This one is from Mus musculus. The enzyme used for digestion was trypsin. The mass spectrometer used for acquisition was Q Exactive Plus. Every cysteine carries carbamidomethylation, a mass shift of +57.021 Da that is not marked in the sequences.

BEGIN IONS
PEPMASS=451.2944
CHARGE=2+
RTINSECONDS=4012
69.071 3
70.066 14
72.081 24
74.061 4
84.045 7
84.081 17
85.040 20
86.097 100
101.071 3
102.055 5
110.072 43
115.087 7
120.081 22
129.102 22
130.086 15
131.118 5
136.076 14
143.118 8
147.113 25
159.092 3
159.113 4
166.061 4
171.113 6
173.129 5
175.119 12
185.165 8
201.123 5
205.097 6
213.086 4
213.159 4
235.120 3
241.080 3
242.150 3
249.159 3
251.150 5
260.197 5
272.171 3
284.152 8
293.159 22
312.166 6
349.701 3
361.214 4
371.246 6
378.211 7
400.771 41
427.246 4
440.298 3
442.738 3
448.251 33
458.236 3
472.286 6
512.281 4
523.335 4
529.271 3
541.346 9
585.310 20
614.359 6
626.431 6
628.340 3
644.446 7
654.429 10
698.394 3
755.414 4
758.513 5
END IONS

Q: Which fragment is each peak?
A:
mz,ion
147.113,y1 +K
541.346,b5
654.429,b6 +I
129.102,y1-H2O
130.086,y1-NH3
523.335,b5-H2O
626.431,a6
72.081,Imm-V
74.061,Imm-T
84.081,Imm-K-NH3
86.097,Imm-L/I

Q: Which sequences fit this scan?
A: RTLAVITK (98%)

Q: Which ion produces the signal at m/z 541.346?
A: m/z 541.346: b5, the first 5 residues (RTLAV), charge 1+.

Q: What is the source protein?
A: Dynamin-1-like protein (Dnm1l, Q8K1M6), residues 209 to 216.

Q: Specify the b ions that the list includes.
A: b5 and b6.